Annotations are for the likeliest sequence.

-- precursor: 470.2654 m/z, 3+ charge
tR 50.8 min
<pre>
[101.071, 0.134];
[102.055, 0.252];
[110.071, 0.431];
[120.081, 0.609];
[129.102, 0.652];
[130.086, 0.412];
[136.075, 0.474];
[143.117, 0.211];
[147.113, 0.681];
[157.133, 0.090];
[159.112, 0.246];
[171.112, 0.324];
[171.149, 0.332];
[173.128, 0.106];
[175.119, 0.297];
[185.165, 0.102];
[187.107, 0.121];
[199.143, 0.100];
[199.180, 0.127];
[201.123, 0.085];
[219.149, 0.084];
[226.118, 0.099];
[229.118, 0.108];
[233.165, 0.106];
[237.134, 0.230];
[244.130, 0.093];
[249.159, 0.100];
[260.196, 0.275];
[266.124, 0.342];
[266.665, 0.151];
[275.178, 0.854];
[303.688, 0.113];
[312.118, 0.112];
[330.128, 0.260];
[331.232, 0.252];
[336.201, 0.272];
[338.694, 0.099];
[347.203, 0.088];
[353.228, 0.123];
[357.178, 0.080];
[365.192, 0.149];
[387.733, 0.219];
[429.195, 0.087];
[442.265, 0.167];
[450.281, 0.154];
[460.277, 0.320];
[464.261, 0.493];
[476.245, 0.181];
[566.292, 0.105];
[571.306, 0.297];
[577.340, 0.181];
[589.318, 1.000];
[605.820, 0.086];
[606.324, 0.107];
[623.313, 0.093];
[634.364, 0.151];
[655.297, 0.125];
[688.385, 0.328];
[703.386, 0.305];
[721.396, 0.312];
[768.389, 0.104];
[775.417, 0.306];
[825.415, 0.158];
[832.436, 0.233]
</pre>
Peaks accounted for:
- y(1) +K, 147.113
- y(2) +I, 260.196
- y(3) +A, 331.232
- y(4) +E, 460.277
- y(5) +E, 589.318
- y(6) +V, 688.385
- y(7) +S, 775.417
- y(8) +G, 832.436
- y(11)²⁺ +HQI, 605.820
- b(2) +VV, 199.143
- b(3) +H, 336.201
- b(4) +Q, 464.261
- b(5) +I, 577.340
- b(6) +G, 634.364
- b(7) +S, 721.396
- y(1)-H2O, 129.102
- y(1)-NH3, 130.086
- y(4)-H2O, 442.265
- y(5)-H2O, 571.306
- b(7)-H2O, 703.386
- b(11)-H2O²⁺, 566.292
- a(2), 171.149
- internal IG-CO, 143.117
- internal SV-CO, 159.112
- internal IG, 171.112
- internal SV, 187.107
- internal VE-CO, 201.123
- internal GSV-H2O, 226.118
- internal VE, 229.118
- internal VH, 237.134
- internal GSV, 244.130
- internal HQ, 266.124
- internal EEA-H2O, 312.118
- internal EEA, 330.128
- internal VHQ, 365.192
- internal VEEA, 429.195
- Q immonium, 101.071
- E immonium, 102.055
- H immonium, 110.071
- y(11)²⁺+i, 606.324
Best hit: VVHQIGSVEEAIK (almost certain, 99%)
PTMs: none | Precursor error: +1.6 ppm | Matched intensity: 70% | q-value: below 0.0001 | Stretches of unproven order: none

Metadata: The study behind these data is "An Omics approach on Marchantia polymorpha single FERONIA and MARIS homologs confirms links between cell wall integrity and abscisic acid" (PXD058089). Species of origin: Marchantia polymorpha. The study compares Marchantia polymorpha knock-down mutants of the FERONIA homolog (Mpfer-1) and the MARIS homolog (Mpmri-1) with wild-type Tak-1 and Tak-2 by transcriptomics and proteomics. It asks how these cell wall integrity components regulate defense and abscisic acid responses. Conditions of this sample: run type: fraction series; material: thallus with rhizoids; pooled conditions: Tak-1, Tak-2, Mpfer-1, Mpmri-1; extract: strong cation exchange fractionation; fraction: SCX fraction 8. Proteins were subjected to digestion with trypsin. The instrument was Q Exactive Plus, and the fragmentation method was HCD.